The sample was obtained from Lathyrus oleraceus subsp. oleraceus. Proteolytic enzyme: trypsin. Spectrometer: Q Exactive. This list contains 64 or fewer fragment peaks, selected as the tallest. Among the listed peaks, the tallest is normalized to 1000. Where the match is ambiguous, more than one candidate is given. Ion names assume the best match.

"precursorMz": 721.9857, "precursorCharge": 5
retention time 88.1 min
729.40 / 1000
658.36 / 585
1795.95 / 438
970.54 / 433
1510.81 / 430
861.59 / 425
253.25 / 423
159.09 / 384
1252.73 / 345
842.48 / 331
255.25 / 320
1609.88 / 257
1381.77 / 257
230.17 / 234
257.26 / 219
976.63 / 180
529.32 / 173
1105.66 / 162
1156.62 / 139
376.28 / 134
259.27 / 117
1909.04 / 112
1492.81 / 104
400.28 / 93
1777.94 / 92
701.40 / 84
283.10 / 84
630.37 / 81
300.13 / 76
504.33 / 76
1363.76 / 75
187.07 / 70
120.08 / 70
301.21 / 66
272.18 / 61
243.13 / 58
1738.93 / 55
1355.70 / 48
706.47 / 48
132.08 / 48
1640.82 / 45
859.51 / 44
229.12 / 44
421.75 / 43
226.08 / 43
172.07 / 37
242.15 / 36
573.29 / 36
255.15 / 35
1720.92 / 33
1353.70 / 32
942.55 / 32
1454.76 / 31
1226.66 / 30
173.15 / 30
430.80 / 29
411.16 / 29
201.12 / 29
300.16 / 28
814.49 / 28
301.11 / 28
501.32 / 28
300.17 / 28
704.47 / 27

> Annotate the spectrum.
120.08 [immonium F], 159.09 [immonium W], 172.07 [internal GN], 187.07 [internal EG], 201.12 [internal VE-CO], 229.12 [internal VE], 230.17 [tag ion], 242.15 [internal IQ], 243.13 [internal LE], 272.18 [internal WL-CO], 283.10 [internal EGN-H2O], 300.13 [internal GNQ], 300.16 [internal LEG], 300.17 [internal WL], 301.11 [internal EGN], 301.21 [b1], 376.28 [y1], 400.28 [b2], 501.32 [a3], 504.33 [y2], 529.32 [b3], 630.37 [a4], 658.36 [b4], 701.40 [a5], 729.40 [b5], 814.49 [a6], 842.48 [b6], 861.59 [y3], 942.55 [a7], 970.54 [b7], 1105.66 [y5], 1156.62 [b8], 1252.73 [y6], 1363.76 [y7-H2O], 1381.77 [y7], 1492.81 [y8-H2O], 1510.81 [y8], 1609.88 [y9], 1720.92 [y10-H2O], 1738.93 [y10], 1777.94 [y11-H2O], 1795.95 [y11], 1909.04 [y12]

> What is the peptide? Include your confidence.
[+229.1629]-AVEEAIQWLEGNQLGEVEEFEDK[+229.1629]QK[+229.1629]
Match probability: 0.99

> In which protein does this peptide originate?
Heat shock protein hsp70 (hsp70, Q40980, Pisum sativum), residues 578 to 602.

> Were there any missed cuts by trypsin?
Missed cleavage count: 1; located after K23.

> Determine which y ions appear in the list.
y1, y2, y3, y5, y6, y7, y8, y9, y10, y11 and y12.